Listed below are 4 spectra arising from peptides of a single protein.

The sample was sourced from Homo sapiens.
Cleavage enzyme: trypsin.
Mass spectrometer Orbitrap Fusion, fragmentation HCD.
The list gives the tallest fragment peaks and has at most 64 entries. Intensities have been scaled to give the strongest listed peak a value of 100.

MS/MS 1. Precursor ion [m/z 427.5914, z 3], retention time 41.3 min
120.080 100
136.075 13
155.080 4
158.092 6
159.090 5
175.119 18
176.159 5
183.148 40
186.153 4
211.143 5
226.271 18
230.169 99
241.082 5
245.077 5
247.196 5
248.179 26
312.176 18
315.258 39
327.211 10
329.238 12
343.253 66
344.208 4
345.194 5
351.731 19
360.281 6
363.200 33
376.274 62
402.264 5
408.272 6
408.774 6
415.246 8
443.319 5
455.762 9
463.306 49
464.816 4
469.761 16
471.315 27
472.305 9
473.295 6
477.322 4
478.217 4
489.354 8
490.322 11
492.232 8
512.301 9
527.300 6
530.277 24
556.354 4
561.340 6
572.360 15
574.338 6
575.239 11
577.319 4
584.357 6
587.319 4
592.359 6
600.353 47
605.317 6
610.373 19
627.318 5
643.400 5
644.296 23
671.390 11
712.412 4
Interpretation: [TMT6plex]-LQEAFSK[TMT6plex]
Estimated confidence: 0.95
Marked peaks:
120.080 100 imm(F)
136.075 13 n/a
155.080 4 n/a
158.092 6 n/a
159.090 5 n/a
175.119 18 n/a
176.159 5 n/a
183.148 40 n/a
186.153 4 n/a
211.143 5 n/a
226.271 18 n/a
230.169 99 whole tag
241.082 5 n/a
245.077 5 n/a
247.196 5 n/a
248.179 26 n/a
312.176 18 n/a
315.258 39 a1
327.211 10 n/a
329.238 12 n/a
343.253 66 b1
344.208 4 n/a
345.194 5 n/a
351.731 19 n/a
360.281 6 n/a
363.200 33 n/a
376.274 62 y1
402.264 5 n/a
408.272 6 n/a
408.774 6 n/a
415.246 8 n/a
443.319 5 a2
455.762 9 n/a
463.306 49 y2
464.816 4 n/a
469.761 16 y6++
471.315 27 b2
472.305 9 n/a
473.295 6 n/a
477.322 4 n/a
478.217 4 n/a
489.354 8 n/a
490.322 11 n/a
492.232 8 n/a
512.301 9 n/a
527.300 6 n/a
530.277 24 n/a
556.354 4 n/a
561.340 6 n/a
572.360 15 a3
574.338 6 n/a
575.239 11 n/a
577.319 4 n/a
584.357 6 n/a
587.319 4 n/a
592.359 6 y3-H2O
600.353 47 b3
605.317 6 n/a
610.373 19 y3
627.318 5 n/a
643.400 5 a4
644.296 23 n/a
671.390 11 b4
712.412 4 n/a

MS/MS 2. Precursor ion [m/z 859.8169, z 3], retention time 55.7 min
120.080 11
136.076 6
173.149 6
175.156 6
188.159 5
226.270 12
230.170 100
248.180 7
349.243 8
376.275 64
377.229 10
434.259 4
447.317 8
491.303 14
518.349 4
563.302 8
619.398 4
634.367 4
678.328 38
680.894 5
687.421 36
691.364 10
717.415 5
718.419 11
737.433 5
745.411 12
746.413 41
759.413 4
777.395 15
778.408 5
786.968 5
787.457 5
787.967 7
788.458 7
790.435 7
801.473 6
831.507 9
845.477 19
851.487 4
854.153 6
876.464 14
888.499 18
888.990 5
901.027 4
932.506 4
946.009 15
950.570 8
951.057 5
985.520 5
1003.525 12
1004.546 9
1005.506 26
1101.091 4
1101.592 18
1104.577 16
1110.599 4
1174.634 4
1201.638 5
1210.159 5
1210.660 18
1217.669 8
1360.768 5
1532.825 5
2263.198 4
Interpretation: [TMT6plex]-FGEDVVEVIK[TMT6plex]DSNPVDK[TMT6plex]
Estimated confidence: 0.99
Marked peaks:
120.080 11 imm(F)
136.076 6 n/a
173.149 6 n/a
175.156 6 n/a
188.159 5 n/a
226.270 12 n/a
230.170 100 whole tag
248.180 7 n/a
349.243 8 a1
376.275 64 y1
377.229 10 n/a
434.259 4 b2
447.317 8 n/a
491.303 14 y2
518.349 4 n/a
563.302 8 b3
619.398 4 n/a
634.367 4 n/a
678.328 38 b4
680.894 5 y8++
687.421 36 y4
691.364 10 n/a
717.415 5 n/a
718.419 11 n/a
737.433 5 y9++
745.411 12 n/a
746.413 41 n/a
759.413 4 n/a
777.395 15 b5
778.408 5 n/a
786.968 5 y10++
787.457 5 n/a
787.967 7 b10++
788.458 7 n/a
790.435 7 n/a
801.473 6 y5
831.507 9 n/a
845.477 19 b11++
851.487 4 y11++
854.153 6 parent-NH3+++
876.464 14 b6
888.499 18 y6
888.990 5 b12++
901.027 4 y12++
932.506 4 n/a
946.009 15 b13++
950.570 8 y13++
951.057 5 n/a
985.520 5 y7-H2O
1003.525 12 y7
1004.546 9 n/a
1005.506 26 b7
1101.091 4 y16++
1101.592 18 b16++
1104.577 16 b8
1110.599 4 n/a
1174.634 4 n/a
1201.638 5 n/a
1210.159 5 n/a
1210.660 18 n/a
1217.669 8 b9
1360.768 5 y8
1532.825 5 n/a
2263.198 4 n/a

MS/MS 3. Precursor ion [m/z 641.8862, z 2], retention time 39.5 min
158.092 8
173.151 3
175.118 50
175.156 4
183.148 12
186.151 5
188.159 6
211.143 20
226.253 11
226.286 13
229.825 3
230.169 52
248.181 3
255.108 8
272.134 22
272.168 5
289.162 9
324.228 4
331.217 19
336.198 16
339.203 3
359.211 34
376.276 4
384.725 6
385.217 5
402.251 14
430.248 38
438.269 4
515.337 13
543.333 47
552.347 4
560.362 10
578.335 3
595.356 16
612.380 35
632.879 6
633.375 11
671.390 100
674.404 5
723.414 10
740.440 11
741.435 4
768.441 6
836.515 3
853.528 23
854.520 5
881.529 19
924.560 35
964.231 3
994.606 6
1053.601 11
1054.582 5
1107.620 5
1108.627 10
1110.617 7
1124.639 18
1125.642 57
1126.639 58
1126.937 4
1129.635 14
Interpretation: [TMT6plex]-EALQPLINR
Estimated confidence: 0.99
Marked peaks:
158.092 8 y1-NH3
173.151 3 n/a
175.118 50 y1
175.156 4 n/a
183.148 12 int PL-CO
186.151 5 n/a
188.159 6 n/a
211.143 20 int PL
226.253 11 n/a
226.286 13 n/a
229.825 3 n/a
230.169 52 whole tag
248.181 3 n/a
255.108 8 n/a
272.134 22 y2-NH3
272.168 5 n/a
289.162 9 y2
324.228 4 int PLI
331.217 19 a1
336.198 16 n/a
339.203 3 int LQP
359.211 34 b1
376.276 4 n/a
384.725 6 n/a
385.217 5 y3-NH3
402.251 14 n/a
430.248 38 b2
438.269 4 int PLIN
515.337 13 n/a
543.333 47 b3
552.347 4 n/a
560.362 10 n/a
578.335 3 n/a
595.356 16 y5-NH3
612.380 35 y5
632.879 6 parent-H2O++
633.375 11 parent-NH3++
671.390 100 b4
674.404 5 n/a
723.414 10 y6-NH3
740.440 11 y6
741.435 4 n/a
768.441 6 b5
836.515 3 n/a
853.528 23 y7
854.520 5 n/a
881.529 19 b6
924.560 35 y8
964.231 3 n/a
994.606 6 b7
1053.601 11 n/a
1054.582 5 n/a
1107.620 5 n/a
1108.627 10 n/a
1110.617 7 n/a
1124.639 18 n/a
1125.642 57 n/a
1126.639 58 n/a
1126.937 4 n/a
1129.635 14 n/a

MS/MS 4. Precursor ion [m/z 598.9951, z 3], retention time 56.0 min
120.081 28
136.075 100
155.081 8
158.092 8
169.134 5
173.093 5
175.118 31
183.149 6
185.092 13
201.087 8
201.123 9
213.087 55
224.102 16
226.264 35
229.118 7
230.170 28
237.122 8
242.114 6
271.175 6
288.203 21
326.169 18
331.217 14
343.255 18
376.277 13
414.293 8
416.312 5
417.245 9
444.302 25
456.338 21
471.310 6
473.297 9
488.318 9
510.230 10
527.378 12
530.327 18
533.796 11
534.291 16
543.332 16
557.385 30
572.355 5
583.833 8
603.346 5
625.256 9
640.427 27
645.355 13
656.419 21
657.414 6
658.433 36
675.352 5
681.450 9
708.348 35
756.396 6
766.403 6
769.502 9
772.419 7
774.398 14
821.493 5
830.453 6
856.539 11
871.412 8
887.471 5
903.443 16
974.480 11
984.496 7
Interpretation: [TMT6plex]-TILTYAEEDLELR
Estimated confidence: 0.99
Marked peaks:
120.081 28 n/a
136.075 100 imm(Y)
155.081 8 n/a
158.092 8 y1-NH3
169.134 5 n/a
173.093 5 int AE-CO
175.118 31 y1
183.149 6 n/a
185.092 13 n/a
201.087 8 int AE
201.123 9 int DL-CO
213.087 55 n/a
224.102 16 n/a
226.264 35 n/a
229.118 7 int DL
230.170 28 whole tag
237.122 8 n/a
242.114 6 n/a
271.175 6 y2-NH3
288.203 21 y2
326.169 18 n/a
331.217 14 b1
343.255 18 n/a
376.277 13 n/a
414.293 8 n/a
416.312 5 n/a
417.245 9 y3
444.302 25 b2
456.338 21 n/a
471.310 6 n/a
473.297 9 n/a
488.318 9 n/a
510.230 10 n/a
527.378 12 n/a
530.327 18 y4
533.796 11 n/a
534.291 16 n/a
543.332 16 n/a
557.385 30 b3
572.355 5 n/a
583.833 8 n/a
603.346 5 n/a
625.256 9 n/a
640.427 27 b4-H2O
645.355 13 y5
656.419 21 n/a
657.414 6 n/a
658.433 36 b4
675.352 5 n/a
681.450 9 n/a
708.348 35 n/a
756.396 6 n/a
766.403 6 n/a
769.502 9 n/a
772.419 7 n/a
774.398 14 y6
821.493 5 b5
830.453 6 n/a
856.539 11 n/a
871.412 8 n/a
887.471 5 n/a
903.443 16 y7
974.480 11 y8
984.496 7 n/a

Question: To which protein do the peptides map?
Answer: Dedicator of cytokinesis protein 7 (DOCK7, Q96N67).